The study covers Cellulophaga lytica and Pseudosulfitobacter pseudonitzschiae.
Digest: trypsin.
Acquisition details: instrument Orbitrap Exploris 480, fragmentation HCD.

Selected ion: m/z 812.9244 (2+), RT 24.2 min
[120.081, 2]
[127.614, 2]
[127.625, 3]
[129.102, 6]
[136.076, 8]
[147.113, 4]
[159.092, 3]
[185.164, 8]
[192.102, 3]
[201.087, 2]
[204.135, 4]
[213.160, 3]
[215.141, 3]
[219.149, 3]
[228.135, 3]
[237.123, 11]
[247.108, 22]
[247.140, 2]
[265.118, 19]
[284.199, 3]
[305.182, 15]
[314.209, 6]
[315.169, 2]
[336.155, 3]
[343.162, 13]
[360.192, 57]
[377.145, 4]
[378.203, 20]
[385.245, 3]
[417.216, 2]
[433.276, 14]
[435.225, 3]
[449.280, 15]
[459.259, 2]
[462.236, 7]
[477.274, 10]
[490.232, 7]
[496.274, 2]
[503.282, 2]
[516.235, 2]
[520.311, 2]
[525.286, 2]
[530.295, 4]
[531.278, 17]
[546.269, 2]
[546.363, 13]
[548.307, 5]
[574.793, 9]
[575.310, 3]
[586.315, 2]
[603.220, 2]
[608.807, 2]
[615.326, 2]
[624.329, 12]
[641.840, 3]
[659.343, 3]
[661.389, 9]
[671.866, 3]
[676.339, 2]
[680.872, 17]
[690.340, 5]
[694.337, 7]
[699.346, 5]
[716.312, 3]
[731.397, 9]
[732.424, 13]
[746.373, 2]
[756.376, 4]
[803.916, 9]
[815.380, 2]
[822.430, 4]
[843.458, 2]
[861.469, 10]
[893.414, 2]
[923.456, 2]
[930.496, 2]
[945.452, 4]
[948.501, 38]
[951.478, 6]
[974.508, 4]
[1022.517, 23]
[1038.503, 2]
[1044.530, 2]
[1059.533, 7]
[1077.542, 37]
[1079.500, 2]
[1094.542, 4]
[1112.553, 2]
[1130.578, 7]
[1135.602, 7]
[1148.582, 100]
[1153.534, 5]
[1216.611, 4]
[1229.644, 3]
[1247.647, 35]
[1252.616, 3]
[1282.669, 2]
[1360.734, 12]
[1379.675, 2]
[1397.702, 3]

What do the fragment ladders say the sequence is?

Precursor m/z 812.9244 at 2+ works out to 1623.834 Da neutral mass.

y ions, from the C-terminus, starting at water plus a proton (19.018):
y1 147.113: +128.095 = K
y2 204.135: +57.022 = G
y3 305.182: +101.047 = T
y4 433.276: +128.094 = K
y5 546.363: +113.087 = L/I
y6 661.389: +115.026 = D
y7 732.424: +71.035 = A
y8 861.469: +129.045 = E
y9 948.501: +87.032 = S
y10 1077.542: +129.041 = E
y11 1148.582: +71.040 = A
y12 1247.647: +99.065 = V
y13 1360.734: +113.087 = L/I
Between the last y ion and the whole peptide (MH+): 264.11 = a gap that could be T + Y

Starting from a proton (1.007), the b series reads from the N-terminus:
b2 265.118: +264.111 = a gap that could be T + Y
b3 378.203: +113.085 = L/I
b4 477.274: +99.071 = V
b5 548.307: +71.033 = A
b ion 1079.500: +531.193 = residues left unassigned

From these steps alone: (264.111 Da)LVAESEADLKTGK. Mass does not tell L from I, so L stands for either.

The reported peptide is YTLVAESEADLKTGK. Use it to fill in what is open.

264.111 Da is YT, whose residues add up to 264.111.
Its calculated mass is 1623.836 Da, and the precursor gives 1623.834.

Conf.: very high
Assigned peaks:
y1-18 129.102
Y immonium 136.076
y1 147.113
int. LV-28 185.164
int. AE 201.087
y2 204.135
int. LV 213.160
int. TL 215.141
a2 237.123
b2-18 247.108
b2 265.118
int. LVA 284.199
y3 305.182
int. TLV 314.209
b3-18 360.192
b3 378.203
int. TLVA 385.245
y4 433.276
a4 449.280
b4-18 459.259
b4 477.274
a5 520.311
b5-18 530.295
y5 546.363
b5 548.307
y11^2+ 574.793
y12-18^2+ 615.326
y12^2+ 624.329
b6-18 659.343
y6 661.389
y13-18^2+ 671.866
y13^2+ 680.872
y14^2+ 731.397
y7 732.424
b7-18 746.373
parent-18^2+ 803.916
y8-18 843.458
y8 861.469
y9-18 930.496
y9 948.501
y10-18 1059.533
y10 1077.542
b10 1079.500
y11-18 1130.578
y11 1148.582
y12-18 1229.644
y12 1247.647
y13 1360.734
Another precursor seems to contribute: LNDFIAEKYPGTEK, charge 2, m/z 812.92; its peaks: b2 228.135, b3 343.162, b4 490.232, y5 531.278, y6 694.337, y8 951.478, y9 1022.517, y10 1135.602, y11 1282.669, y12 1397.702